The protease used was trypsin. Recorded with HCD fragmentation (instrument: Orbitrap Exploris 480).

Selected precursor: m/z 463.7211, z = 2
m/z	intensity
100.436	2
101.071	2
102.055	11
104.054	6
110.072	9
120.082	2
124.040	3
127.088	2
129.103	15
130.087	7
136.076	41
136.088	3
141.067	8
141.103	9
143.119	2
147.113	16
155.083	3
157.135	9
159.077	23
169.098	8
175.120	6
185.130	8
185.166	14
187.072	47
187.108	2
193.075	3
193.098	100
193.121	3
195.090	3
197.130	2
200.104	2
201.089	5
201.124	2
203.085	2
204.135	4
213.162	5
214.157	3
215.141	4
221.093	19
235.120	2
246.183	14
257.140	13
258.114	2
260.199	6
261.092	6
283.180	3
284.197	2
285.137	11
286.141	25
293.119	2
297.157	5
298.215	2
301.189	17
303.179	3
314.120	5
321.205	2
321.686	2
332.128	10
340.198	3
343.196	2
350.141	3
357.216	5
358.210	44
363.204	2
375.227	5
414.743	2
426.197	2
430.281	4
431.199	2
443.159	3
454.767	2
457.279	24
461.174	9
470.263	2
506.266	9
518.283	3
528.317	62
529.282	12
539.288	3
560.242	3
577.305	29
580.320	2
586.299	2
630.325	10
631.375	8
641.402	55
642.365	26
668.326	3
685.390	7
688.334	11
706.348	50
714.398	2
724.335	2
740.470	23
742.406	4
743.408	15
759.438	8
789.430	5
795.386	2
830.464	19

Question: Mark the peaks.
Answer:
y1 +K 147.113
y2 +V 246.183
y3 +E 375.227
y4 +M 506.266
y5 +A 577.305
y6 +E 706.348
b2 +GY 221.093
b3 +E 350.141
y1-H2O 129.103
y1-NH3 130.087
y3-H2O 357.216
y6-H2O 688.334
b2-H2O 203.085
b3-H2O 332.128
a2 193.098
internal-AMEV 431.199
internal-EAME 461.174
imm. E 102.055
imm. M 104.054
imm. Y 136.076

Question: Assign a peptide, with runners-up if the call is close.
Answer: GYEAMEVK (0.99)
Probably mixed in: GEVIAVGPGK/2 at m/z 463.77, with b2 187.072, y2 204.135, b3 286.141, y3 301.189, y4 358.210, y5 457.279, b5 470.263, y6 528.317, y7 641.402, y8 740.470